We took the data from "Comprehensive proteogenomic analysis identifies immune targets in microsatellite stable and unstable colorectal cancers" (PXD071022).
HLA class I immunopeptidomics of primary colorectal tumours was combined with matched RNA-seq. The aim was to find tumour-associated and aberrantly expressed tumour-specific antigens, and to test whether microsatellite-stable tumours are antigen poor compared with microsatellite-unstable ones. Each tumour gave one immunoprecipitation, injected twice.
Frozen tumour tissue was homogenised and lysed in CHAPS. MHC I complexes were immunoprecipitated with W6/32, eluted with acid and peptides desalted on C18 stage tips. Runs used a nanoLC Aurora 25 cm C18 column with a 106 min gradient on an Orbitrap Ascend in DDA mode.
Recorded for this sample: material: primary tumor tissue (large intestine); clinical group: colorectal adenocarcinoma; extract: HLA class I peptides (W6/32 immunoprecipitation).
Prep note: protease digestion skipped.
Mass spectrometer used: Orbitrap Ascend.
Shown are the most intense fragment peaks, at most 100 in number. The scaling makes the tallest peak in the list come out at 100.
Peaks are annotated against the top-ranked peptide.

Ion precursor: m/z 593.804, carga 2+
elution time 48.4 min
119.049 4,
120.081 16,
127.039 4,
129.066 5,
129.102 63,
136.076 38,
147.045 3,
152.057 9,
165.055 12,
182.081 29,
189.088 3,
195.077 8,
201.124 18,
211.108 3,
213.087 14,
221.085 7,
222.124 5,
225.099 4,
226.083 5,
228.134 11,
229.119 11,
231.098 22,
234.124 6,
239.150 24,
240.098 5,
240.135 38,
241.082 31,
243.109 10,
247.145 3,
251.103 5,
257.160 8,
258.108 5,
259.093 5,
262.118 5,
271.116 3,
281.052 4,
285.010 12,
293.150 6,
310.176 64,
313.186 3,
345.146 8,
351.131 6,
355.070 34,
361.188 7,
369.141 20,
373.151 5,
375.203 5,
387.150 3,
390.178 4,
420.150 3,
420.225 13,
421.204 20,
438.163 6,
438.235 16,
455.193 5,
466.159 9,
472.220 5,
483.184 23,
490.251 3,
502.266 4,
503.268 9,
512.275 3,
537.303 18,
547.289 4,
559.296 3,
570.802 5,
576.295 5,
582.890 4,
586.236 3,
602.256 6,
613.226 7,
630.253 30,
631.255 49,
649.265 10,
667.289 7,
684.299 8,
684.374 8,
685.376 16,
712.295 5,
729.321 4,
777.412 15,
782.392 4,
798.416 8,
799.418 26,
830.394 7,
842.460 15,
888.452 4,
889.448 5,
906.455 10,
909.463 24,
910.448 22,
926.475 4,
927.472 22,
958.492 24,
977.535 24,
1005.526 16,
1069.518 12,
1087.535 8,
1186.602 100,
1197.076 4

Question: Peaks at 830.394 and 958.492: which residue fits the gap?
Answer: Subtraction gives 128.098, which matches the residue mass of lysine (K) (128.095).

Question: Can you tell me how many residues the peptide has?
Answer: Peptide length = 9 residues.

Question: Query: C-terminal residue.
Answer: Tyrosine, symbol Y.

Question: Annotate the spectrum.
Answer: y1 +Y = 182.081, y2 +Y = 345.146, y6 = 830.394, y7 +K = 958.492, y8 +E = 1087.535, b2 +VE = 229.119, b7 = 842.460, b8 +Y = 1005.526, b8++ = 503.268, y8-H2O = 1069.518, b2-H2O = 211.108, a2 = 201.124, a8 = 977.535, p = 1186.602, imm. Y = 136.076

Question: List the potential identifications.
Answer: VEKKLEDYY - almost certain
Probably mixed in: EEQNFVQKY/2 at m/z 592.78, with b2 = 259.093, y2 = 310.176, b3 = 387.150, y3 = 438.235, y4 = 537.303, y5 = 684.374, y6 = 798.416, y7 = 926.475